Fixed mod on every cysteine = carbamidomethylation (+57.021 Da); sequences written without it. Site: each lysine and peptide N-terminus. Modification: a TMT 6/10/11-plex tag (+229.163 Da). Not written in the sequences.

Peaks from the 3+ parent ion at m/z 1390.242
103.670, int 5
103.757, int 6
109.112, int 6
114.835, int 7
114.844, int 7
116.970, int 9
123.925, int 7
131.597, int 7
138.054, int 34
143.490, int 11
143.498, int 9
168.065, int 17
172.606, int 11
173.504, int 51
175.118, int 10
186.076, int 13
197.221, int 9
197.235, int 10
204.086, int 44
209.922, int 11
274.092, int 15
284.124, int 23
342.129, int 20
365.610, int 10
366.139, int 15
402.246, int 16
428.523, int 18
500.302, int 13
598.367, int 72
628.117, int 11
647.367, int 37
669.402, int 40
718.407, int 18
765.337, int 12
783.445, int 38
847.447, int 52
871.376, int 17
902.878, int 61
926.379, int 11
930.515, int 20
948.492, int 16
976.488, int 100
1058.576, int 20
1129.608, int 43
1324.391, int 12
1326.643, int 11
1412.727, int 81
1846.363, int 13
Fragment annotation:
175.118  y1
402.246  y3
598.367  y5
669.402  y6
783.445  y7
930.515  y8
1058.576  y10
1129.608  y11
1412.727  y14
500.302  b3
647.367  b4
718.407  b5
847.447  b6
976.488  b7
948.492  a7
284.124  PAD internal
Putative peptide: GVNFAEEPM[+15.9949]QS[+79.9663]DS[+79.9663]EDGEEEEAAPADAGAFNAPVINR (0.90)
Mods: oxidation on M9, phosphorylation on S11 and phosphorylation on S13 | Chemical formula: C165[13C]4H257N44[15N]O72P2S | Calculated mass: 4167.7133 Da | Explained intensity: 55% | Bond coverage: 14 of 35 | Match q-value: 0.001 | Source protein: cAMP-dependent protein kinase type II-beta regulatory subunit (PRKAR2B, P31323) | Protein positions: 73-108 | Measured neutral mass: 4167.704 Da

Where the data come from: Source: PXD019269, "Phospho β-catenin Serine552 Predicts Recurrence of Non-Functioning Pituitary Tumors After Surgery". Sample origin: Homo sapiens. SDS lysis of frozen tumour tissue, pooling per subgroup, trypsin digestion, TMT 4-plex labelling, basic pH RP fractionation into 12 fractions, TiO2 phosphopeptide enrichment; nanoLC-MS/MS on Orbitrap Fusion/Velos, HCD, data-dependent. Recorded for this sample: material: pituitary tumour tissue; clinical group: non-functioning pituitary tumour; extract: TiO2 phosphopeptide enrichment; tmt channels: non-invasive/non-recurrent (126), invasive (127, 129), recurrent (130); fraction: bRPLC fraction 7. Cleavage enzyme: trypsin. The spectra were recorded with HCD fragmentation.